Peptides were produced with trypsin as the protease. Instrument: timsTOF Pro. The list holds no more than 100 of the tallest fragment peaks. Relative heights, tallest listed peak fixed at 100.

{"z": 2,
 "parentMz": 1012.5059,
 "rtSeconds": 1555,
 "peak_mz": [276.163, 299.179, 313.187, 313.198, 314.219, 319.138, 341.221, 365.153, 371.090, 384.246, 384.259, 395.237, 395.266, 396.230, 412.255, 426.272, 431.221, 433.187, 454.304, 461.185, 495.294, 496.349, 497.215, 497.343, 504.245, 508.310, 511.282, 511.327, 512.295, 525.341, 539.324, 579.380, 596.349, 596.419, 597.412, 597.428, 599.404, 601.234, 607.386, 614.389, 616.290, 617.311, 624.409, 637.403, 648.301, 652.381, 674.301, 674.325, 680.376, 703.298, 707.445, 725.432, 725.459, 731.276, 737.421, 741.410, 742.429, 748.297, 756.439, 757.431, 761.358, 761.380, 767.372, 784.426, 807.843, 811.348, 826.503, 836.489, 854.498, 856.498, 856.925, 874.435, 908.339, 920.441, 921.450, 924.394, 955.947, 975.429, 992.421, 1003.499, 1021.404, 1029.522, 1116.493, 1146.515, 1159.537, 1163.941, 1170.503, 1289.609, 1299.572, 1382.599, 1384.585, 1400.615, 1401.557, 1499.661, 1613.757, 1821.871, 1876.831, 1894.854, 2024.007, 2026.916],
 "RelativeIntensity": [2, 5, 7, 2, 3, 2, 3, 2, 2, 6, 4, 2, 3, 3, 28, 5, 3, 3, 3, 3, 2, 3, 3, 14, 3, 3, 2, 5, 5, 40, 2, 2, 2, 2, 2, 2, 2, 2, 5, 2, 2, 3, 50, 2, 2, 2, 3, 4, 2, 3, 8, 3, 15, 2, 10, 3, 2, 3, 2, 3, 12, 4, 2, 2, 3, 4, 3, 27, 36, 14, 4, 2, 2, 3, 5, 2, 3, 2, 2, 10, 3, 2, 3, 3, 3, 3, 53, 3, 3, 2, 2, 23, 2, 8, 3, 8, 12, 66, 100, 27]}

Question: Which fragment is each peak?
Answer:
ion	m/z
y2+ +TR	276.163
y5+ +NEE	648.301
y6+ +Y	811.348
y9+ +PDF	1170.503
y10+ +E	1299.572
y11+ +T	1400.615
y12+ +V	1499.661
y15++ +QVL	920.441
y16++ +A	955.947
b3+ +IAQ	313.187
b4+ +V	412.255
b5+ +L	525.341
b6+ +V	624.409
b7+ +T	725.459
b8+ +E	854.498
y11-H2O+	1382.599
y15-H2O+	1821.871
b5-NH3+	508.310
b6-NH3+	607.386
b7-H2O+	707.445
b8-H2O+	836.489
a4+	384.259
a5+	497.343
a8+	826.503
parent-H2O++	1003.499
parent+	2024.007

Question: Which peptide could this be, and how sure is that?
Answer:
#1 IAQVLVTEPDFYNEETR: 0.99

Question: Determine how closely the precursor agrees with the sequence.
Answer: The calculated m/z is 1012.5022, so the error is +3.7 ppm.

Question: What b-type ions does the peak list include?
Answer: b3, b4, b5, b6, b7 and b8.

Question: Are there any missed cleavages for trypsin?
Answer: None were missed.